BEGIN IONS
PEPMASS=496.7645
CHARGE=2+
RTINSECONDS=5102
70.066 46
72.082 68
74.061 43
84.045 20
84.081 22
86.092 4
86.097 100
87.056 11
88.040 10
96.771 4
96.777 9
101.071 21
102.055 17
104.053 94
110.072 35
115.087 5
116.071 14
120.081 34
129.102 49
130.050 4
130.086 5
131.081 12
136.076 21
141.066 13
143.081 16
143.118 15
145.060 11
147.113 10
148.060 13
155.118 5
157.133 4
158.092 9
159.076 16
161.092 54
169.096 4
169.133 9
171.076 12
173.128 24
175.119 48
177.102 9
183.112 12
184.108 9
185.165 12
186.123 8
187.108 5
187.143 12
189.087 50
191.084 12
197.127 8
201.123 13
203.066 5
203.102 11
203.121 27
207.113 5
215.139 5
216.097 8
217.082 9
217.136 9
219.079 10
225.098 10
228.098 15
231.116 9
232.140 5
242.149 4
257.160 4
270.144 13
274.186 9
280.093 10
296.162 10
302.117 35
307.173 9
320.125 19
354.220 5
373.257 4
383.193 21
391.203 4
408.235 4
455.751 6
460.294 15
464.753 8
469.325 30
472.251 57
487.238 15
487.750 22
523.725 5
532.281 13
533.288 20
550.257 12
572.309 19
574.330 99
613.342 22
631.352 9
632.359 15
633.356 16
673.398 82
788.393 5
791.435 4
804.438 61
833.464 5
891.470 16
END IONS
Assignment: TSMVNSVVR (99%)
Modifications: none | Calculated mass: 991.5121 Da | Explained intensity: 38% | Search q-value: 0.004 | Specificity: one end was not made by the enzyme
Annotated peaks: imm(V) at 72.08; a1 at 74.06; imm(N) at 87.06; imm(M) at 104.05; y1-17 at 158.09; a2 at 161.09; b2-18 at 171.08; y1 at 175.12; b2 at 189.09; y2-17 at 257.16; y2 at 274.19; b3-18 at 302.12; b3 at 320.13; y3 at 373.26; y5 at 574.33; y6 at 673.40; y7 at 804.44; y8 at 891.47

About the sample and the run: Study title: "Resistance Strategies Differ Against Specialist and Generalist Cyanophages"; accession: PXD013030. Sample conditions: organism: Synechococcus; treatment: cyanophage infection. Digestion of the proteins employed trypsin. Fragment spectra were generated by HCD and measured on Q Exactive.